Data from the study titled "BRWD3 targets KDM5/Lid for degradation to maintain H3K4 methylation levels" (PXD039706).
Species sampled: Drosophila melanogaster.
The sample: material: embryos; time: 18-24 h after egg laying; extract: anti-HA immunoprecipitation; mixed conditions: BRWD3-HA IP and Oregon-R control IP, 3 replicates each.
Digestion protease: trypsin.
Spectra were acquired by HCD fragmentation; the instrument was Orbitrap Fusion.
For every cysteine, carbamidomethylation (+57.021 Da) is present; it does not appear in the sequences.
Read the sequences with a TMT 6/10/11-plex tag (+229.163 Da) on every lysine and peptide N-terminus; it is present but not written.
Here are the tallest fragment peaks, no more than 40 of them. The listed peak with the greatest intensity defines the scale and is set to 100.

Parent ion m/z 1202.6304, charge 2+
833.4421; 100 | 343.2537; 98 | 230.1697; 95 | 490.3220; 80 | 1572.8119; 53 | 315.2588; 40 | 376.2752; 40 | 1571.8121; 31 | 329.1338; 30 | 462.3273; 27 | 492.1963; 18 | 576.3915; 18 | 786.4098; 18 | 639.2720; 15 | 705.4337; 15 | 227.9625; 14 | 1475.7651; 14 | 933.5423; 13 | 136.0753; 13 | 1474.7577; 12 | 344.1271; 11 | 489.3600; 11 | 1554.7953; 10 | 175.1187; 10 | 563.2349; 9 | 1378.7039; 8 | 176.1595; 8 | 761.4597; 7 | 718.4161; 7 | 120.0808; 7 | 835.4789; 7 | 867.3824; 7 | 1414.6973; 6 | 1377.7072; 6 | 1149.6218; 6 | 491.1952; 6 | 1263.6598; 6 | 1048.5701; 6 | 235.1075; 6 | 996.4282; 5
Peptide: LFPMDPPNNTDVEESIK, probability 0.99
Modifications: only the fixed ones; Calculated mass: 2403.2398 Da; Neutral mass: 2403.246 Da; Order taken from the database: P3-M4, V12-E13
Assignments:
  376.2752 y1
  489.3600 y2
  576.3915 y3
  705.4337 y4
  933.5423 y6
  1048.5701 y7
  1149.6218 y8
  1263.6598 y9
  1377.7072 y10
  1474.7577 y11
  1571.8121 y12
  786.4098 y12++
  343.2537 b1
  490.3220 b2
  718.4161 b4
  833.4421 b5
  1554.7953 y12-NH3
  315.2588 a1
  462.3273 a2
  344.1271 int PMD
  491.1952 int FPMD
  639.2720 int PPNNTD
  120.0808 imm. F
  230.1697 intact tag
  1378.7039 y10 isotope
  1475.7651 y11 isotope
  1572.8119 y12 isotope